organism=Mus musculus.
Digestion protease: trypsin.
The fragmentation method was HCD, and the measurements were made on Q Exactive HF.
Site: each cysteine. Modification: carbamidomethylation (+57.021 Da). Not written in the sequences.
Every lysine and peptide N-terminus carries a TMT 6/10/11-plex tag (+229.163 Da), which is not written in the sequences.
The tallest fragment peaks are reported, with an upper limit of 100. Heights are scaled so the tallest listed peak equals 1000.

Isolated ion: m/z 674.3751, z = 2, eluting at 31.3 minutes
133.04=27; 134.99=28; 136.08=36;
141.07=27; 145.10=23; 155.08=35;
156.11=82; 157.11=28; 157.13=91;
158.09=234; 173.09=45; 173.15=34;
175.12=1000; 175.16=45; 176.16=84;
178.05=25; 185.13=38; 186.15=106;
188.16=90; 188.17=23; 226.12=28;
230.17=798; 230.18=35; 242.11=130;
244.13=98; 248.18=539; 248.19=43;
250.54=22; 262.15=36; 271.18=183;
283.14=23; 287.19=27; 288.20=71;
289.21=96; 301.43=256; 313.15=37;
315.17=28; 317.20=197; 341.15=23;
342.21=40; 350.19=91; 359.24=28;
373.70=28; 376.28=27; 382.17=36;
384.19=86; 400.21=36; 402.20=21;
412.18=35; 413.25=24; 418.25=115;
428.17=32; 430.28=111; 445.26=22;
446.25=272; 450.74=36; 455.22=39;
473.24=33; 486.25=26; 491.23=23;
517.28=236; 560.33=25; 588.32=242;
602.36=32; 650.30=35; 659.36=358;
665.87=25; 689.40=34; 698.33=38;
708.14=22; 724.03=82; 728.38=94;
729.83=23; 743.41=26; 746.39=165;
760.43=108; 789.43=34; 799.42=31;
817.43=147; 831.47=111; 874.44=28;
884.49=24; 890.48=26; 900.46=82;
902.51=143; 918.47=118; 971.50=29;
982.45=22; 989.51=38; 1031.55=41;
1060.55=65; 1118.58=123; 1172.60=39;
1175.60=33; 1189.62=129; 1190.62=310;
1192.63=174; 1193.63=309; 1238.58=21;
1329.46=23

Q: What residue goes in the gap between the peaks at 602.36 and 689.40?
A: Gap 87.04: serine (S), residue mass 87.03.

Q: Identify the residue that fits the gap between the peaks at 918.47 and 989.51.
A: Gap: 71.04 | Match: alanine (A) | Residue mass: 71.04

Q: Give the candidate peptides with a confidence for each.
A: {"SEAAASATAALR": "99%"}

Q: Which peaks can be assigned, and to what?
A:
internal AT-28: 145.10
internal AT-18: 155.08
y1-18: 157.11
internal AL-28: 157.13
y1-17: 158.09
internal AT: 173.09
y1: 175.12
internal AL: 185.13
internal ATA-18: 226.12
whole tag: 230.17
internal ATA: 244.13
y2-17: 271.18
y2: 288.20
a1: 289.21
internal ATAA: 315.17
b1: 317.20
y3-17: 342.21
y3: 359.24
y4-17: 413.25
a2: 418.25
y4: 430.28
b2: 446.25
b3: 517.28
a4: 560.33
b4: 588.32
y6: 602.36
b5: 659.36
y7: 689.40
b6-18: 728.38
y8-17: 743.41
b6: 746.39
y8: 760.43
a7: 789.43
b7-18: 799.42
b7: 817.43
y9: 831.47
y10-18: 884.49
a8: 890.48
b8-18: 900.46
y10: 902.51
b8: 918.47
b9-18: 971.50
b9: 989.51
y11: 1031.55
b10: 1060.55

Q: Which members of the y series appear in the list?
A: y1, y2, y3, y4, y6, y7, y8, y9, y10 and y11.